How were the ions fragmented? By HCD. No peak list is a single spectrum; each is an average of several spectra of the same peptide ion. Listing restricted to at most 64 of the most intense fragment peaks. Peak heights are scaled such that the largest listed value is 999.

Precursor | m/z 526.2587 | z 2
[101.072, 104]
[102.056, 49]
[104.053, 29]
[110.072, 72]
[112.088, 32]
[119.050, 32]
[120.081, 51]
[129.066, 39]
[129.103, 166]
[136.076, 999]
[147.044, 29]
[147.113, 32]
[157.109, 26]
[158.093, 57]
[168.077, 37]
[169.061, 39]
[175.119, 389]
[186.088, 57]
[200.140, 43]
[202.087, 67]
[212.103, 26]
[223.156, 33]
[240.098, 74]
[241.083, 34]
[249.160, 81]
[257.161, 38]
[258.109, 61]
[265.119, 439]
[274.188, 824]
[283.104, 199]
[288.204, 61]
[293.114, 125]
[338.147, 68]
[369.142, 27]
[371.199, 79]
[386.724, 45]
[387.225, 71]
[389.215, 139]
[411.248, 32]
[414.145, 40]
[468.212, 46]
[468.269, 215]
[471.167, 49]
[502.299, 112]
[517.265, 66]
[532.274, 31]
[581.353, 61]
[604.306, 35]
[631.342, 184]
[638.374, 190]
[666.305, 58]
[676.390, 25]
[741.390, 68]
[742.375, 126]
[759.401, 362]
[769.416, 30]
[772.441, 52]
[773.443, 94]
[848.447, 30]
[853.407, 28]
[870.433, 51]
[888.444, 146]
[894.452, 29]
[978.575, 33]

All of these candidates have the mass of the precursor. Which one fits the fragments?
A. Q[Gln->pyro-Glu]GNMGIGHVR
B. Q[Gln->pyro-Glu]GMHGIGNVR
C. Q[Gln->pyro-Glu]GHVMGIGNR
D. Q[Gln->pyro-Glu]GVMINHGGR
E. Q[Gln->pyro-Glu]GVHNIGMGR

The answer is A. b and y ions matched in the spectrum: 11 for A, 3 for B, 2 for C, 2 for D and 2 for E.

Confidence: almost certain
Peak identities: 104.053 M immonium, 110.072 H immonium, 112.088 R-17 immonium, 157.109 y1-18, 158.093 y1-17, 169.061 b2, 175.119 y1, 257.161 y2-17, 274.188 y2, 283.104 b3, 411.248 y3, 414.145 b4, 468.269 y4, 471.167 b5, 581.353 y5, 638.374 y6, 769.416 y7
Apparently also in the isolation window: YEQEIDVR (2+), giving 293.114 b2, 389.215 y3, 502.299 y4, 631.342 y5, 759.401 y6, 888.444 y7